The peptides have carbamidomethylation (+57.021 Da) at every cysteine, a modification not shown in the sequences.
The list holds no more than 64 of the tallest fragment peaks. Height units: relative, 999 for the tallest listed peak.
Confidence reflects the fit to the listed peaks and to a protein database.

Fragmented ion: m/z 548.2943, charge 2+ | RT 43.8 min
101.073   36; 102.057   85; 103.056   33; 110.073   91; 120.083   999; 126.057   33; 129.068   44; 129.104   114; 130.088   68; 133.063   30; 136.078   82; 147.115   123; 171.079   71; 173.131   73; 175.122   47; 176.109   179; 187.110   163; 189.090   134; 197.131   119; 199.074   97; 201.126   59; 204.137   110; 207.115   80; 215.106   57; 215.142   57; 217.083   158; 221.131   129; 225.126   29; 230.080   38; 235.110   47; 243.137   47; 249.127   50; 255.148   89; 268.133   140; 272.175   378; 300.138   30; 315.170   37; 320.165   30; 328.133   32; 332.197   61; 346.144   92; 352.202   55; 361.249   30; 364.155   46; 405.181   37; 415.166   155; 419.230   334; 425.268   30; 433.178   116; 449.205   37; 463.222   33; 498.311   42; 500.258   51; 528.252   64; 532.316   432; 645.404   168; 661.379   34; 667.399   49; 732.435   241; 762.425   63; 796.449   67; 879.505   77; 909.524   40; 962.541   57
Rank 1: ESFSIISQGK - 99%
Chemical formula: C48H78N12O17
Explained intensity: 60%
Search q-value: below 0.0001
Assignments: 101.073 is immonium Q; 102.057 is a1; 120.083 is immonium F; 129.104 is y1-H2O; 130.088 is y1-NH3; 147.115 is y1; 173.131 is SI-CO internal; 187.110 is y2-NH3; 189.090 is a2; 199.074 is b2-H2O; 201.126 is SI internal; 204.137 is y2; 207.115 is SF-CO internal; 217.083 is b2; 235.110 is SF internal; 315.170 is y3-NH3; 332.197 is y3; 346.144 is b3-H2O; 364.155 is b3; 419.230 is y4; 433.178 is b4-H2O; 532.316 is y5; 645.404 is y6; 732.435 is y7; 879.505 is y8

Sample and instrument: Sample details: material: bacterial cells; medium: meat simulation medium; time: exponential growth phase. enzyme=trypsin. For these measurements the instrument was Q Exactive HF-X and fragmentation was done by HCD.